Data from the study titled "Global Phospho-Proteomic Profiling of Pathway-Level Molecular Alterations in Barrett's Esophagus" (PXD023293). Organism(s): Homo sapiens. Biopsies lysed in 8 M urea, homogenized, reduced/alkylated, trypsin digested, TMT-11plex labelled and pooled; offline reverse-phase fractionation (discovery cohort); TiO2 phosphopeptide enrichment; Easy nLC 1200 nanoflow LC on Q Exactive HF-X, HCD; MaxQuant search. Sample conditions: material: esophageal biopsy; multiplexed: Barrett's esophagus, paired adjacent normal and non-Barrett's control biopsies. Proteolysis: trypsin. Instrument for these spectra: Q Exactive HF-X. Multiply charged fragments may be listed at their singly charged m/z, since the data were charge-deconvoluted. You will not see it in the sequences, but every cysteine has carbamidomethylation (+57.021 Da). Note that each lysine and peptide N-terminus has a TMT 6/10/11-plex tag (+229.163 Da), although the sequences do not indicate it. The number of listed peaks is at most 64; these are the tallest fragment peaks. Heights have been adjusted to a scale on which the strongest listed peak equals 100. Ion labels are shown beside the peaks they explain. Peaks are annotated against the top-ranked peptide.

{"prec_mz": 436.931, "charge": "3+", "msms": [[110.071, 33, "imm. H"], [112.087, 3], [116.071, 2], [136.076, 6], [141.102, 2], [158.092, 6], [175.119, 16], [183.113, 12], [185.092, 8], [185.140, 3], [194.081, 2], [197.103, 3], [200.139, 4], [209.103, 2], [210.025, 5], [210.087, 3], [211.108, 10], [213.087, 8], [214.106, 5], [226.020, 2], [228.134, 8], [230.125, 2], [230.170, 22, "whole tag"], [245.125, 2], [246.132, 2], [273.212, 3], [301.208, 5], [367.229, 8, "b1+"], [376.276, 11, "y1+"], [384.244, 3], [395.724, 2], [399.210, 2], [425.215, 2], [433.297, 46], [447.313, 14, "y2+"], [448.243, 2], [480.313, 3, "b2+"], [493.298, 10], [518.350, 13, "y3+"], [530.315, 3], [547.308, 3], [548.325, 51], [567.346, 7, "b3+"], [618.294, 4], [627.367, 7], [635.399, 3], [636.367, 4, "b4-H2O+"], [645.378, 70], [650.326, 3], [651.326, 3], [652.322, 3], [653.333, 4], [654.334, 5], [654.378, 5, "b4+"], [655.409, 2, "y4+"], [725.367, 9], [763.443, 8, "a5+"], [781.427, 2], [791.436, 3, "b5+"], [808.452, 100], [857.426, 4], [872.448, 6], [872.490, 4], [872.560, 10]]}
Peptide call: HLSSHAAK, probability 99%
Mods: only the fixed ones
Share of listed intensity explained: 21%
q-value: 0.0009
Taxon: Homo sapiens
Neutral mass: 1307.771 Da
Residues whose order the peaks leave open: none